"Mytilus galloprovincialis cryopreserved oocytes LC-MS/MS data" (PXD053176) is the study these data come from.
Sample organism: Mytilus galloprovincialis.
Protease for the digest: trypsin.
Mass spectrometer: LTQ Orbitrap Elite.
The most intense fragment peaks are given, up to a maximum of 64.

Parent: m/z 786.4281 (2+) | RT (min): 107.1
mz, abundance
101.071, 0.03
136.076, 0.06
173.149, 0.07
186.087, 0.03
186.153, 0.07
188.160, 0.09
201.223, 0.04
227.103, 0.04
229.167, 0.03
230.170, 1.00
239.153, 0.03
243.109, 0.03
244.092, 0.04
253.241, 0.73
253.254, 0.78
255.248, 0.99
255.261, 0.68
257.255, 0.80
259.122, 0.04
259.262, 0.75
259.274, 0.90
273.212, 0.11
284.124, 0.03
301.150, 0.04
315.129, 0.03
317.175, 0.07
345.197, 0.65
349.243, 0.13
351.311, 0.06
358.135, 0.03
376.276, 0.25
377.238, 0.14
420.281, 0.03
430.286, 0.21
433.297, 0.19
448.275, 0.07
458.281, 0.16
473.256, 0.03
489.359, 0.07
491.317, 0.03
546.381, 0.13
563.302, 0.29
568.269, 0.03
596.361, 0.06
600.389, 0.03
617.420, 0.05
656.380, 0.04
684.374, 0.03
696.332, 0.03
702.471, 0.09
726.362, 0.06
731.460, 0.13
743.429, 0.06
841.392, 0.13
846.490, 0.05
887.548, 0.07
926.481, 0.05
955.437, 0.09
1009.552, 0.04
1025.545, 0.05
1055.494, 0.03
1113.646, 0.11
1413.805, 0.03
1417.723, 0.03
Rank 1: (tmt)-FADYN(deam)NQIK(tmt) [90%]
Mods: a TMT 6/10/11-plex tag on the N-terminus, deamidation on N5 and a TMT 6/10/11-plex tag on K9
Mass error: +1.2 ppm
Protein: Vitellogenin domain-containing protein (MGAL_10B068583, A0A8B6DJL7)
Location: 1176-1184
Protein's organism: Mytilus galloprovincialis
Stretches of unproven order: none
Marked peaks:
- imm. Q, 101.07
- imm. Y, 136.08
- whole tag, 230.17
- a1, 349.24
- y1, 376.28
- b1, 377.24
- a2, 420.28
- b2, 448.28
- y2, 489.36
- b3, 563.30
- y3-NH3, 600.39
- y3, 617.42
- b4, 726.36
- y4, 731.46
- b5, 841.39
- y5, 846.49
- b6, 955.44
- y6, 1009.55